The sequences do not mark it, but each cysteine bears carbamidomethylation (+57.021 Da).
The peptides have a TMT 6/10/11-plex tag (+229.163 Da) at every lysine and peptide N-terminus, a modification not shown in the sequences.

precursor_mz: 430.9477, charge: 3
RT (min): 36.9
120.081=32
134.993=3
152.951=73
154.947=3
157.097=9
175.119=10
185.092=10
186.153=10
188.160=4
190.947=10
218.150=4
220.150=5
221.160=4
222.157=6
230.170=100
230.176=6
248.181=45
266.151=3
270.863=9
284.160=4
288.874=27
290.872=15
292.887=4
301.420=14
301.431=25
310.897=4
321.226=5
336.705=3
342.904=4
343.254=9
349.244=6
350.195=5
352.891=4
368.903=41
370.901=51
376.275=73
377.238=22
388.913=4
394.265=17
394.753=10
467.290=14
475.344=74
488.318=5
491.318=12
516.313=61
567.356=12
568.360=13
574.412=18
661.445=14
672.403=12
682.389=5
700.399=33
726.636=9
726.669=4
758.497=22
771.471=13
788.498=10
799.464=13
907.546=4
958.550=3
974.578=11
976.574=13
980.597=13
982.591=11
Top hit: FRPSVVK, probability 99%
Modified residues: only the fixed ones
Elemental formula: C55[13C]8H105N13[15N]2O13
Precursor mass error: -1.0 ppm
Backbone bonds with an ion: 6 of 6
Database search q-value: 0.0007
Source protein: Dynein light chain Tctex-type protein 2B (Dynlt2b, Q9CQ66)
Protein's organism: Mus musculus
Observed mass: 1289.821 Da
Stretches of unproven order: none
Assignments: 376.275 y1, 475.344 y2, 574.412 y3, 661.445 y4, 758.497 y5, 377.238 b1, 516.313 b2-NH3, 700.399 b4-NH3, 799.464 b5-NH3, 349.244 a1, 266.151 int. PSV-H2O, 284.160 int. PSV, 120.081 immonium F, 230.170 cleaved tag

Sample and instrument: In terms of species, the sample is from Mus musculus. Conditions of this sample: run type: fraction series; material: hippocampus; time: 12 months of age; extract: RIPA-insoluble fraction (8 M urea, 2% SDS); tmt mix: wild type and N40K transgenic; fraction: 30. Cleaved with trypsin. Setup: Q Exactive HF, HCD.